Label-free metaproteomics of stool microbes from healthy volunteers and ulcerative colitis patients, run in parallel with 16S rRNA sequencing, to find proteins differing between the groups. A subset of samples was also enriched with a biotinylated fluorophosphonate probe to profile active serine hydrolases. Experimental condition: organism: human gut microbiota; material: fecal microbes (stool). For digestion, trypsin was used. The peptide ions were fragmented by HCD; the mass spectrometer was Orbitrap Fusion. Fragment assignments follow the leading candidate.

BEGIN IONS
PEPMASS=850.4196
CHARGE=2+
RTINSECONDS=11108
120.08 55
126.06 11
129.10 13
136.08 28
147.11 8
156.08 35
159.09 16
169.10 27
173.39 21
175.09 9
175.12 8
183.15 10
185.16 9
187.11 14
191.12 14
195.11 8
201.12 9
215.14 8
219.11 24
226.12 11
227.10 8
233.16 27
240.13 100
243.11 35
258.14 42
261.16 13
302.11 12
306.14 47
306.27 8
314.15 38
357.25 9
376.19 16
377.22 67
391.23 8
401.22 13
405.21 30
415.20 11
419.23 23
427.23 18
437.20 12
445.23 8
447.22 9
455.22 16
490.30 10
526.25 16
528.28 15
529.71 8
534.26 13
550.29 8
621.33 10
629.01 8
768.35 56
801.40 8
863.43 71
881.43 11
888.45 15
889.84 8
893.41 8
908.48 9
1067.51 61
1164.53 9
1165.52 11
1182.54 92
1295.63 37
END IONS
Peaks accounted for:
240.13,b3-18
1182.54,y10
863.43,y8-18
377.22,a4
1067.51,y9
768.35,y7
120.08,immonium F
306.14,internal-SAF
258.14,b3
314.15,y3
1295.63,y11
243.11,y2
156.08,y1
405.21,b4
233.16,internal-FI-28
169.10,b2-18
219.11,internal-AF
419.23,internal-SAFI
427.23,y4
159.09,immonium W
376.19,internal-FID
455.22,internal-IE(-h2o)ET
528.28,y5
187.11,b2
191.12,internal-AF-28
261.16,internal-FI
534.26,y9(2+)
302.11,internal-DW
881.43,y8
415.20,internal-IDW
1165.52,y10-18 isotope
447.22,internal-AFID
1164.53,y10-18
215.14,internal-TI
801.40,b7-18
Candidates, best first:
1. VSAFIDWIE(-h2o)ETIASH (confidence 0.45)
2. VSAFIDWIEE(-h2o)TIASH (confidence 0.40)
Positional isomers that this scan does not fully resolve.
Measured neutral mass: 1698.825 Da